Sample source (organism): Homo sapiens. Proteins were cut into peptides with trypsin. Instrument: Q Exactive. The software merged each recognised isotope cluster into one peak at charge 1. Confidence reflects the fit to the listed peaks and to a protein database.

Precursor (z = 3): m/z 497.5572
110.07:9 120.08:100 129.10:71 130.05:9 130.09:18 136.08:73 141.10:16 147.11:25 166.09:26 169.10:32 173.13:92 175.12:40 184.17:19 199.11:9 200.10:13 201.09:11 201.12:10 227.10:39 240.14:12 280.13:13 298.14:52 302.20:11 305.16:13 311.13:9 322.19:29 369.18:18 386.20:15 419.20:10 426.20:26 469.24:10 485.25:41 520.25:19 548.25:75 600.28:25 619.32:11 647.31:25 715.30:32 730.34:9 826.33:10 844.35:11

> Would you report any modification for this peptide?
None.

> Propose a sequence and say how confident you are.
- FRDEVEDDYFR - very high

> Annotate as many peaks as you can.
120.08 → immonium F
548.25 → b4
136.08 → immonium Y
485.25 → y3
175.12 → y1
715.30 → y5
322.19 → y2
600.28 → y4
647.31 → b5
520.25 → a4
305.16 → y2-NH3
844.35 → y6
619.32 → a5
826.33 → y6-H2O
419.20 → b3

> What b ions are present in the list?
b3, b4 and b5.

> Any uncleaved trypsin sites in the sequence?
Missed sites: 1, after R2.